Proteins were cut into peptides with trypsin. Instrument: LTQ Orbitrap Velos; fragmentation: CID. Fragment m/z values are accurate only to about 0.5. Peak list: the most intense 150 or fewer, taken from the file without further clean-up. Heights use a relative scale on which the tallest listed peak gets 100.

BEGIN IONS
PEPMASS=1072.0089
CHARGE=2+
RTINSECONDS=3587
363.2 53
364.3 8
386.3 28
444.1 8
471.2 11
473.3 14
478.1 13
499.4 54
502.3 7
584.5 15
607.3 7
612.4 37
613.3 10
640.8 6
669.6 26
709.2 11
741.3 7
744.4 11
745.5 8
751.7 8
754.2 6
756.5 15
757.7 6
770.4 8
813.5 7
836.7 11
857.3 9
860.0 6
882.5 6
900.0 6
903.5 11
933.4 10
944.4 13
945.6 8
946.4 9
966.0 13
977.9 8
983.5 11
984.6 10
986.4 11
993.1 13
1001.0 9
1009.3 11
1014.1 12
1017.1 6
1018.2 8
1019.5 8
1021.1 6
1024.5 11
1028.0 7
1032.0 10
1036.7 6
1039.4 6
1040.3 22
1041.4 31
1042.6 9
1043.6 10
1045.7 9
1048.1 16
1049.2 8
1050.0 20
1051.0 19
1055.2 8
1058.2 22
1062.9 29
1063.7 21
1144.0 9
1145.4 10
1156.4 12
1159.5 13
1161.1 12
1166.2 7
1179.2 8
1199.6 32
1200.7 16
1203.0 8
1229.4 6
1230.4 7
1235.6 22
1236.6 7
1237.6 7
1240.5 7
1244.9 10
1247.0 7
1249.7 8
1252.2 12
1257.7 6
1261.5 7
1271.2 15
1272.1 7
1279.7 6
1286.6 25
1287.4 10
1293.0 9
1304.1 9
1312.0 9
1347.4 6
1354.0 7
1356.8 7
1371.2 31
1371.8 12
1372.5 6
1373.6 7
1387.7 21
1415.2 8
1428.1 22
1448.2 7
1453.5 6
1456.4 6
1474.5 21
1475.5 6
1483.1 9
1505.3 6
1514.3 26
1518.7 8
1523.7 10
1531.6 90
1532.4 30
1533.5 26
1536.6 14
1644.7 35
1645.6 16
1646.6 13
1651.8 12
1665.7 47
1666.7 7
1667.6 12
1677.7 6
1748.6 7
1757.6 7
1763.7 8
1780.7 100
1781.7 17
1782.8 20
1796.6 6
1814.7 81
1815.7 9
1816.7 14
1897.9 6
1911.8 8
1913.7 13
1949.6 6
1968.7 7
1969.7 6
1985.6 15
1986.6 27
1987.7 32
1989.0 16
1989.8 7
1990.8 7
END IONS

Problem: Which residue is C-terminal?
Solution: Arginine, written R.

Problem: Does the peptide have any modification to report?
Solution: Yes, as follows: a TMT 6/10/11-plex tag on the N-terminus and N-ethylmaleimide on C7.

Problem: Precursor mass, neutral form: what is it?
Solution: 2142.003 Da, the result of (m/z minus 1.00728) times 2.

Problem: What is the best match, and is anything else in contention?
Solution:
1. [TMT6plex]-VGLIGSC[Nethylmaleimide]TNSSYEDMGR (prob. 0.99)

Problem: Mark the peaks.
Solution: 363.2 is y(3), 364.3 is y(3) isotope, 386.3 is b(2), 471.2 is a(3), 478.1 is y(4), 499.4 is b(3), 584.5 is a(4), 607.3 is y(5), 612.4 is b(4), 613.3 is b(4) isotope, 669.6 is b(5), 756.5 is b(6), 757.7 is b(6) isotope, 770.4 is y(6), 857.3 is y(7), 944.4 is y(8), 945.6 is y(8) isotope, 1041.4 is y(9)-NH3, 1058.2 is y(9), 1062.9 is precursor-H2O++, 1159.5 is y(10), 1199.6 is b(9), 1200.7 is b(9) isotope, 1286.6 is b(10), 1287.4 is b(10) isotope, 1356.8 is b(11)-NH3, 1373.6 is b(11), 1387.7 is y(11), 1456.4 is y(12)-H2O, 1474.5 is y(12), 1475.5 is y(12) isotope, 1518.7 is b(12)-H2O, 1531.6 is y(13), 1532.4 is y(13) isotope, 1644.7 is y(14), 1645.6 is y(14) isotope, 1665.7 is b(13), 1666.7 is b(13) isotope, 1757.6 is y(15), 1780.7 is b(14), 1781.7 is b(14) isotope, 1796.6 is y(16)-H2O, 1814.7 is y(16), 1815.7 is y(16) isotope, 1911.8 is b(15), 1968.7 is b(16), 1969.7 is b(16) isotope

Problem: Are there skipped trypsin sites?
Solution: None.